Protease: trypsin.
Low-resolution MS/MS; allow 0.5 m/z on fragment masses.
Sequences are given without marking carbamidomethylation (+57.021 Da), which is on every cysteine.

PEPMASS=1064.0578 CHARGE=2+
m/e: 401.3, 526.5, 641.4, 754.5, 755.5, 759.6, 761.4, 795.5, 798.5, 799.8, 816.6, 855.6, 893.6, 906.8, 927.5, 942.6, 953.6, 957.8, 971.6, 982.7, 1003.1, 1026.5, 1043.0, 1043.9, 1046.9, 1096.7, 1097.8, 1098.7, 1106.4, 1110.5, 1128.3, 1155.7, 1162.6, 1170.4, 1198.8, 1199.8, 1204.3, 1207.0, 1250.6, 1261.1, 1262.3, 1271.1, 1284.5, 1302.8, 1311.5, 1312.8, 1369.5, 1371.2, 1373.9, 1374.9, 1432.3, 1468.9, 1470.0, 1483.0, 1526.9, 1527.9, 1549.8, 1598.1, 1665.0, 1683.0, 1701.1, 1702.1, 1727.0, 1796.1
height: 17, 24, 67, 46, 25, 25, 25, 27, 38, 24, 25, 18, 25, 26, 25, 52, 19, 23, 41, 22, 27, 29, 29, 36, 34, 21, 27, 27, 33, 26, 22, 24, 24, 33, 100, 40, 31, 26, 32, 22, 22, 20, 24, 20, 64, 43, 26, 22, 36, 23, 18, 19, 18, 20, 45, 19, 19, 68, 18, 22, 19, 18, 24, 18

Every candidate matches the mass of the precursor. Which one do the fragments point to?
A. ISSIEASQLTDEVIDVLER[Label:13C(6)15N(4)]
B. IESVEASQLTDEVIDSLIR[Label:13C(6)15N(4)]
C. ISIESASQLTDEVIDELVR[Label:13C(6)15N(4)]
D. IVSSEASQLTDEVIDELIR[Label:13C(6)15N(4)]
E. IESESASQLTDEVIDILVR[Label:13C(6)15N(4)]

A; ISSIEASQLTDEVIDVLER[Label:13C(6)15N(4)]. Totals of matched b and y ions: 15 for A, 4 for B, 12 for C, 2 for D and 3 for E.

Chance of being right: 0.99
Fragment assignments:
| m/z | ion |
|---|---|
| 401.3 | b4 |
| 526.5 | y4 |
| 641.4 | y5 |
| 754.5 | y6 |
| 755.5 | y6 13C |
| 798.5 | b8-H2O |
| 799.8 | y14++ |
| 816.6 | b8 |
| 982.7 | y8 |
| 1097.8 | y9 |
| 1198.8 | y10 |
| 1199.8 | y10 13C |
| 1373.9 | b13 |
| 1374.9 | b13 13C |
| 1468.9 | b14-H2O |
| 1470.0 | b14-H2O 13C |
| 1526.9 | y13 |
| 1527.9 | y13 13C |
| 1598.1 | y14 |
| 1683.0 | b16-H2O |
| 1701.1 | b16 |
| 1702.1 | b16 13C |
| 1727.0 | y15 |
| 1796.1 | b17-H2O |